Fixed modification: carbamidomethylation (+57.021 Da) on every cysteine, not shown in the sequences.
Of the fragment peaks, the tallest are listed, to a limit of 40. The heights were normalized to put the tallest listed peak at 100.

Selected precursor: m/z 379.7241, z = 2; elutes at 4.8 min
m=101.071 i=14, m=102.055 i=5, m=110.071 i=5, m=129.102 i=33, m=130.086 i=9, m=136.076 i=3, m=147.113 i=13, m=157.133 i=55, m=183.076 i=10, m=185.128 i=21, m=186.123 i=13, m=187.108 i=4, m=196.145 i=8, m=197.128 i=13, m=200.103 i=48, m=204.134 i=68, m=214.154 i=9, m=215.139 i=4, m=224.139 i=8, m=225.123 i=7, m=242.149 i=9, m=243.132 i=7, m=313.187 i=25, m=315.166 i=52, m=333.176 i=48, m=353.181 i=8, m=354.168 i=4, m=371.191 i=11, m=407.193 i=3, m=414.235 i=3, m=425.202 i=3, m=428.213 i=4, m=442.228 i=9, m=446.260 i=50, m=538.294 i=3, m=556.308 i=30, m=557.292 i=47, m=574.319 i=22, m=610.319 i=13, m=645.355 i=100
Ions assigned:
147.113 → y1
204.134 → y2
333.176 → y3
446.260 → y4
574.319 → y5
645.355 → y6
185.128 → b2
313.187 → b3
129.102 → y1-18
130.086 → y1-17
186.123 → y2-18
187.108 → y2-17
315.166 → y3-18
556.308 → y5-18
557.292 → y5-17
157.133 → a2
200.103 → AQ internal
214.154 → QL-28 internal
215.139 → LE-28 internal
225.123 → LE-18 internal
242.149 → QL internal
243.132 → LE internal
353.181 → QLE-18 internal
371.191 → QLE internal
428.213 → QLEG internal
442.228 → AQLE internal
101.071 → imm. Q
102.055 → imm. E
First choice: IAQLEGK (prob. 99%)
Mods: none; Chemical formula: C33H59N9O11; Precursor error: +0.3 ppm; Observed mass: 757.434 Da; Residues the ladder does not order: none

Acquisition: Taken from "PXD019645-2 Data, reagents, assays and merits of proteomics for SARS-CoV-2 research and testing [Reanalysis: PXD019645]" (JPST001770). The proteins had been digested by trypsin. Data were collected on Orbitrap Fusion Lumos.